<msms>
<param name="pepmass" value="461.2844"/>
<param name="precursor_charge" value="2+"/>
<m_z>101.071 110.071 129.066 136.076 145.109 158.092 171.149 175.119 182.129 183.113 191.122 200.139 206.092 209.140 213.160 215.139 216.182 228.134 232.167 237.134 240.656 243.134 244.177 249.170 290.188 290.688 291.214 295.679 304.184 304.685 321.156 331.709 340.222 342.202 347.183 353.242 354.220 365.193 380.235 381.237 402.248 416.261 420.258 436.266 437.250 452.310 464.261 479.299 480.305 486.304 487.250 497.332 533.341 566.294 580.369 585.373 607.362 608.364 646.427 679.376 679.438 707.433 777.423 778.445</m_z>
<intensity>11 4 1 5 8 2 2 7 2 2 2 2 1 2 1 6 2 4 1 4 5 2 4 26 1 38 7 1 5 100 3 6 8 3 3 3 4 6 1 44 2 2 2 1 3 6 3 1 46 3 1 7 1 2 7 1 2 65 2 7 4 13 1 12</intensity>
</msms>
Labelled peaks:
- immonium Q, 101.071
- immonium H, 110.071
- cleaved tag, 145.109
- int VQ-CO, 200.139
- int HV-CO, 209.140
- y2, 215.139
- a1, 216.182
- int VQ, 228.134
- int HV, 237.134
- b1, 244.177
- b4-H2O++, 295.679
- b4++, 304.685
- a2, 353.242
- b5++, 354.220
- int HVQ, 365.193
- b2, 381.237
- a3, 452.310
- int HVQV, 464.261
- b3, 480.305
- a4, 580.369
- b4, 608.364
- a5, 679.438
- b5, 707.433
Possible sequences:
- [iTRAQ4plex]-VHVQVVP - moderate

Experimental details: Derived from Mus musculus. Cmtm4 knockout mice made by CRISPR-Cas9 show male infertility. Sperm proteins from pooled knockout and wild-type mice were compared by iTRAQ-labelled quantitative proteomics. Sample details: material: sperm; itraq mix: Cmtm4 knockout and wild type. Proteins were proteolysed with trypsin. Run on Q Exactive.